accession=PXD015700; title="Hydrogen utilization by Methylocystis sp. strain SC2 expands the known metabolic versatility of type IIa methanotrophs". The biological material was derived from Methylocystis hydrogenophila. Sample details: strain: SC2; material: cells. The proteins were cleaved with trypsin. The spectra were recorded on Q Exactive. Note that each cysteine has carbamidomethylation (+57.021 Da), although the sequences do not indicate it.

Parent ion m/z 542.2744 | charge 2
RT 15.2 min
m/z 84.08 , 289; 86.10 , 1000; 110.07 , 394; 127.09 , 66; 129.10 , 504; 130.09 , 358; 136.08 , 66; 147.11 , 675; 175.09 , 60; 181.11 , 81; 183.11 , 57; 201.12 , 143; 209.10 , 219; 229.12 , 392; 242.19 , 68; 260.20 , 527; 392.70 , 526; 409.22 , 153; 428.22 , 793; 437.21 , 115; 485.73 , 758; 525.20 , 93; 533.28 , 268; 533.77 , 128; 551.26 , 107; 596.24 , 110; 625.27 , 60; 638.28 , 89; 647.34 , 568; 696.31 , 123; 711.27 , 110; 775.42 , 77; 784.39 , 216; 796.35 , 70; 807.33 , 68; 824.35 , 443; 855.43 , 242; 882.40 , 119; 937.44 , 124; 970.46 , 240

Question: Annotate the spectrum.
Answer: imm. K-NH3 84.08; imm. L/I 86.10; imm. H 110.07; y1-H2O 129.10; y1-NH3 130.09; y1 147.11; AH-CO internal 181.11; a2 201.12; AH internal 209.10; b2 229.12; y2-H2O 242.19; y2 260.20; y7++ 392.70; a4 409.22; y8++ 428.22; b4 437.21; y9++ 485.73; b5 551.26; y6 647.34; y7 784.39; b8-NH3 807.33; b8 824.35; y8 855.43; b9 937.44; y9 970.46

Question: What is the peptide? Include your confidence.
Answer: IDAHNSGELK
Estimated confidence: 90%
Other possibilities: LDAHNSGELK (5%)

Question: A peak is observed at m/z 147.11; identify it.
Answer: It is y1 at m/z 147.11: the last residue (K), charge 1+.

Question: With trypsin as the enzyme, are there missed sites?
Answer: The peptide contains none.

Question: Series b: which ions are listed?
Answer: b2, b4, b5, b8 and b9.